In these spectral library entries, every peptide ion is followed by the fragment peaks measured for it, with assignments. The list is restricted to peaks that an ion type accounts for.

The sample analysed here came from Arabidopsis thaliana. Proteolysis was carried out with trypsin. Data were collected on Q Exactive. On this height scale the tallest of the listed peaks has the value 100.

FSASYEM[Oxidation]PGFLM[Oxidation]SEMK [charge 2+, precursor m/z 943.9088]
- 120.0820 : 86 (immonium F)
- 129.1030 : 78 (y1-H2O)
- 130.0870 : 26 (y1-NH3)
- 136.0760 : 62 (immonium Y)
- 147.1130 : 39 (y1)
- 207.1140 : 20 (a2)
- 217.0990 : 22 (b2-H2O)
- 235.1080 : 11 (b2)
- 278.1540 : 9 (y2)
- 288.1360 : 19 (b3-H2O)
- 389.1850 : 11 (y3-H2O)
- 494.2310 : 8 (y4)
- 577.2710 : 8 (y5-CH4SO)
- 641.2700 : 11 (y5)
- 690.3530 : 10 (y6-CH4SO)
- 754.3500 : 11 (y6)
- 958.4480 : 10 (y8)
- 991.4940 : 85 (y9-CH4SO)
- 1055.4980 : 100 (y9)
- 1138.5370 : 26 (y10-CH4SO)
- 1202.5389 : 19 (y10)
- 1267.5699 : 18 (y11-CH4SO)
- 1331.5660 : 9 (y11)
- 1517.6680 : 9 (y13-CH4SO)
How sure: firm

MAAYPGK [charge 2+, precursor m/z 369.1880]
- 129.1030 : 16 (y1-H2O)
- 130.0870 : 9 (y1-NH3)
- 136.0760 : 17 (immonium Y)
- 147.1140 : 16 (y1)
- 186.1240 : 3 (y2-H2O)
- 187.1100 : 3 (y2-NH3)
- 204.1360 : 17 (y2)
- 233.1290 : 6 (int(YP-CO))
- 246.1290 : 4 (a3)
- 261.1250 : 3 (int(YP))
- 274.1230 : 9 (b3)
- 283.1790 : 8 (y3-H2O)
- 301.1890 : 100 (y3)
- 318.1470 : 3 (int(YPG))
- 446.2420 : 6 (y4-H2O)
- 464.2530 : 28 (y4)
How sure: good

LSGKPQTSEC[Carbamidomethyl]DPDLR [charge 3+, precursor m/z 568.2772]
- 133.0440 : 6 (immonium C(cam))
- 158.0930 : 4 (y1-NH3)
- 173.1300 : 26 (a2)
- 175.1200 : 25 (y1)
- 183.1140 : 17 (b2-H2O)
- 186.1250 : 13 (int(GK))
- 198.1250 : 3 (int(PQ-CO))
- 201.1250 : 27 (b2)
- 213.0880 : 5 (int(DP))
- 226.1200 : 16 (int(PQ))
- 250.6470 : 5 (y4²⁺)
- 271.1770 : 2 (y2-NH3)
- 273.1570 : 6 (int(SGK))
- 276.0670 : 3 (int(C[Carbamidomethyl]D))
- 288.2050 : 100 (y2)
- 309.1580 : 5 (int(PQT-H2O))
- 327.1690 : 8 (int(PQT))
- 403.2320 : 3 (y3)
- 483.2580 : 4 (y4-NH3)
- 500.2860 : 87 (y4)
- 543.2480 : 4 (int(PQTSE))
- 611.3550 : 3 (b6)
- 615.3160 : 9 (y5)
- 650.2890 : 6 (y11-H2O²⁺)
- 650.7880 : 8 (y11-H2O²⁺ iso1)
- 659.2940 : 15 (y11²⁺)
- 712.4070 : 2 (b7)
- 723.3440 : 3 (y12²⁺)
- 751.8580 : 7 (y13²⁺)
- 775.3440 : 22 (y6)
- 795.3690 : 14 (y14²⁺)
- 904.3930 : 12 (y7)
- 991.4210 : 13 (y8)
- 1074.4490 : 3 (y9-H2O)
- 1092.4659 : 17 (y9)
- 1220.5310 : 2 (y10)
- 1317.5820 : 25 (y11)
How sure: firm

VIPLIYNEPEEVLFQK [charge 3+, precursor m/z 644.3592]
- 120.0820 : 100 (immonium F)
- 129.1030 : 32 (y1-H2O)
- 130.0870 : 29 (y1-NH3)
- 136.0770 : 47 (immonium Y)
- 147.1140 : 36 (y1)
- 183.1500 : 48 (int(IP-CO))
- 185.1650 : 83 (a2)
- 199.1100 : 11 (int(EP-CO))
- 211.1450 : 73 (int(IP))
- 213.1610 : 31 (b2)
- 227.1030 : 12 (int(EP))
- 233.1670 : 14 (int(LF-CO))
- 257.1610 : 7 (y2-H2O)
- 258.1450 : 13 (y2-NH3)
- 261.1600 : 25 (int(LF))
- 275.1730 : 7 (y2)
- 276.1360 : 11 (int(FQ))
- 324.2300 : 42 (int(IPL))
- 356.1490 : 13 (int(EPE))
- 360.2330 : 9 (int(VLF))
- 422.2430 : 25 (y3)
- 487.2910 : 8 (int(PLIY))
- 495.2750 : 44 (y8²⁺)
- 535.3240 : 39 (y4)
- 730.3780 : 27 (int(PLIYNE))
- 763.4360 : 29 (y6)
- 892.4780 : 29 (y7)
- 989.5430 : 45 (y8)
How sure: firm